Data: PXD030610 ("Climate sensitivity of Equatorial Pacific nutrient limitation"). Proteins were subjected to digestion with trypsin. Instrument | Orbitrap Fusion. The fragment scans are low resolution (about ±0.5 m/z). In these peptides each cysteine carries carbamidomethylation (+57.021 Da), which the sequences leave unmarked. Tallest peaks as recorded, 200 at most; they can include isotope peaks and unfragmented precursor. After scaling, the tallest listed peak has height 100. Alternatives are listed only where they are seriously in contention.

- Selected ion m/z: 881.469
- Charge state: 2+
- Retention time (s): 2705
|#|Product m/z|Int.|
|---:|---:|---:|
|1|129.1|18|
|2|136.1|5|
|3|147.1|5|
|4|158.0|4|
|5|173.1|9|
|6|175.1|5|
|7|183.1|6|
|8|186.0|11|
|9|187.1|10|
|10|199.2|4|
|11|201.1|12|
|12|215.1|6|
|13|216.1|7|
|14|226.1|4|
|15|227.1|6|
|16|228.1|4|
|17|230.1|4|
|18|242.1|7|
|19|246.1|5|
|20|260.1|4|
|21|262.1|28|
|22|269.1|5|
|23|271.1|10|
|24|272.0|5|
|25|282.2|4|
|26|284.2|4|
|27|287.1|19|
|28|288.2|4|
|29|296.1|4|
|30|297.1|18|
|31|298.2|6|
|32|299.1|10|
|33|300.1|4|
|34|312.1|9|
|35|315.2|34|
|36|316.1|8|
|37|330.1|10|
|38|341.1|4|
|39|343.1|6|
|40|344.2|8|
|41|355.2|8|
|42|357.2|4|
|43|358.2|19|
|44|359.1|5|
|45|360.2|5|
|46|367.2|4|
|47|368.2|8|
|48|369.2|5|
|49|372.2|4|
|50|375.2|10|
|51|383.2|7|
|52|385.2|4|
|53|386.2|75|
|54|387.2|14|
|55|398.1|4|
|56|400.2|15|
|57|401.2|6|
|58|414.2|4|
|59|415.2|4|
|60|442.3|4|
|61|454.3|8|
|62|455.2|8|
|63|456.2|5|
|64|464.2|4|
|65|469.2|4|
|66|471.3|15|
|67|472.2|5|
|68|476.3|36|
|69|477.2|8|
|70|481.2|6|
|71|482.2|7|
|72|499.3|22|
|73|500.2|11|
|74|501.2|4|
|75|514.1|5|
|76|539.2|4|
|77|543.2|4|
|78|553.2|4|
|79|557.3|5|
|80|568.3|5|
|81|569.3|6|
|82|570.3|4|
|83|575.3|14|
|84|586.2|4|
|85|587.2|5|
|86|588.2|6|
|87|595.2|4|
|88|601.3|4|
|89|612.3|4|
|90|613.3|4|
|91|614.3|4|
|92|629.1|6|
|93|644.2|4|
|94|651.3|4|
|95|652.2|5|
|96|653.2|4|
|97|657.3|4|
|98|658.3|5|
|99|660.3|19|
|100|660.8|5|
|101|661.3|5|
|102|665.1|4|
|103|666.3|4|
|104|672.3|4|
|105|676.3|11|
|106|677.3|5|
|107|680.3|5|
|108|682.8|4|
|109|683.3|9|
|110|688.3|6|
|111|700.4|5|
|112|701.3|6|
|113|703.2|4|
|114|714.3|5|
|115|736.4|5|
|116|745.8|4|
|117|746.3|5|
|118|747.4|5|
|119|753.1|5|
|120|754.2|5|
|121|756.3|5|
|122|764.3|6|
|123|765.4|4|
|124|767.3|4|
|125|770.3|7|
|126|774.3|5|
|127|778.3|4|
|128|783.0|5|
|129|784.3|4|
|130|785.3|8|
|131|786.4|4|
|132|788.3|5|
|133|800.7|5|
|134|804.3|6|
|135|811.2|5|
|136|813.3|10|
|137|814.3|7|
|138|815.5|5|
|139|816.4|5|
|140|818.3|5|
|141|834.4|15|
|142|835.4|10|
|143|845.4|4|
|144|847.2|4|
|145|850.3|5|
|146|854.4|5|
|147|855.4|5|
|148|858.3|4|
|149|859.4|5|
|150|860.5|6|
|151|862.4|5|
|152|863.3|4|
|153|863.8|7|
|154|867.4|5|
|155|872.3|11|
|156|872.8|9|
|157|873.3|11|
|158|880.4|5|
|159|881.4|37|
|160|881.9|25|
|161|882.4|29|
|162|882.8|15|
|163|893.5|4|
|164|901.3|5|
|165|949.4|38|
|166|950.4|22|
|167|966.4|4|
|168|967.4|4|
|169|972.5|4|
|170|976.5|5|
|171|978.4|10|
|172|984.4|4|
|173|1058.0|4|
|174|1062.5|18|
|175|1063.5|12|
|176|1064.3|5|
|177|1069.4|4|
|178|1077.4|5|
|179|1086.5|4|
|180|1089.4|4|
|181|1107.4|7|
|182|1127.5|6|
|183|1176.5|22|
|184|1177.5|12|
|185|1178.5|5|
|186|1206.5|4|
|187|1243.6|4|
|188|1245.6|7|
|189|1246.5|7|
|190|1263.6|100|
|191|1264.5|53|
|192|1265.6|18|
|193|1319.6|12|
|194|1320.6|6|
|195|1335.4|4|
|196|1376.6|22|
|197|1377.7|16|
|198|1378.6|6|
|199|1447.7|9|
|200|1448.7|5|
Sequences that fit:
1. VTNAISNIDSATVTLKD (prob. 0.99)
Modifications: none; Molecular formula: C74H128N20O29; Intensity explained: 47%; Backbone bonds with an ion: 14 of 16; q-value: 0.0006; Neutral mass: 1760.923 Da; Order not shown by the fragments: V1-T2, K16-D17
Fragment assignments: 262.1 (y2 +KD) | 375.2 (y3 +L) | 476.3 (y4 +T) | 575.3 (y5 +V) | 676.3 (y6 +T) | 747.4 (y7 +A) | 834.4 (y8 +S) | 949.4 (y9 +D) | 1062.5 (y10 +I) | 1176.5 (y11 +N) | 1263.6 (y12 +S) | 1376.6 (y13 +I) | 1447.7 (y14 +A) | 201.1 (b2 +VT) | 315.2 (b3 +N) | 386.2 (b4 +A) | 499.3 (b5 +I) | 586.2 (b6 +S) | 700.4 (b7 +N) | 813.3 (b8 +I) | 1086.5 (b11 +DSA) | 357.2 (y3-18) | 557.3 (y5-18) | 658.3 (y6-18) | 1245.6 (y12-18) | 183.1 (b2-18) | 297.1 (b3-18) | 368.2 (b4-18) | 481.2 (b5-18) | 482.2 (b5-17) | 568.3 (b6-18) | 569.3 (b6-17) | 683.3 (b7-17) | 173.1 (a2) | 287.1 (a3) | 471.3 (a5) | 672.3 (a7) | 358.2 (a4 or y3-17) | 872.3 (p-18^2+) | 387.2 (b4 isotope) | 477.2 (y4 isotope) | 677.3 (y6 isotope) | 814.3 (b8 isotope) | 835.4 (y8 isotope) | 950.4 (y9 isotope) | 1063.5 (y10 isotope) | 1177.5 (y11 isotope) | 1264.5 (y12 isotope) | 1377.7 (y13 isotope) | 1448.7 (y14 isotope)